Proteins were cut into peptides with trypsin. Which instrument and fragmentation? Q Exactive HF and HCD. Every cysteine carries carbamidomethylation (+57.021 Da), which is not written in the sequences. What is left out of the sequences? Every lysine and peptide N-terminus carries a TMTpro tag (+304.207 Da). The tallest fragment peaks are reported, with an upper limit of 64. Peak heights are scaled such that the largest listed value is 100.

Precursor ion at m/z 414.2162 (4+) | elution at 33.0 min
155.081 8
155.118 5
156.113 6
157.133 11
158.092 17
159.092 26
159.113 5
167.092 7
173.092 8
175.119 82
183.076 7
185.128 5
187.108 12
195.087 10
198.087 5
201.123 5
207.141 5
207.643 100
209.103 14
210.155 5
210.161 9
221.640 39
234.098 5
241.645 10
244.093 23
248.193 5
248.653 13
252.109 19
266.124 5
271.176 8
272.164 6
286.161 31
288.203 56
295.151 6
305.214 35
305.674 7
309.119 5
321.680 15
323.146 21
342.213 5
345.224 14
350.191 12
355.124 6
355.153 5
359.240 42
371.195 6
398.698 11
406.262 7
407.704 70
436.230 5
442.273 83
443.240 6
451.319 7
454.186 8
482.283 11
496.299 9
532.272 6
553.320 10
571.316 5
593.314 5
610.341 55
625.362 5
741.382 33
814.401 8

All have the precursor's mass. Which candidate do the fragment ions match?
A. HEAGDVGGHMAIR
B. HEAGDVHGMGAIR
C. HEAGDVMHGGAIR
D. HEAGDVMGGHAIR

HEAGDVMGGHAIR, listed as D.

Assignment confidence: very strong, 99%
Peak identities:
- 175.119: y(1)
- 288.203: y(2)
- 359.240: y(3)
- 496.299: y(4)
- 248.653: y(4) 2+
- 553.320: y(5)
- 610.341: y(6)
- 305.674: y(6) 2+
- 741.382: y(7)
- 371.195: y(7) 2+
- 442.273: b(1)
- 221.640: b(1) 2+
- 571.316: b(2)
- 286.161: b(2) 2+
- 321.680: b(3) 2+
- 350.191: b(4) 2+
- 814.401: b(5)
- 407.704: b(5) 2+
- 158.092: y(1)-NH3
- 271.176: y(2)-NH3
- 342.213: y(3)-NH3
- 593.314: y(6)-NH3
- 398.698: b(5)-H2O 2+
- 157.133: int(AI-CO)
- 167.092: int(GH-CO)
- 185.128: int(AI)
- 195.087: int(GH)
- 209.103: int(HA)
- 244.093: int(AGD)
- 252.109: int(GGH)
- 266.124: int(GHA)
- 323.146: int(GGHA)
- 305.214: cleaved tag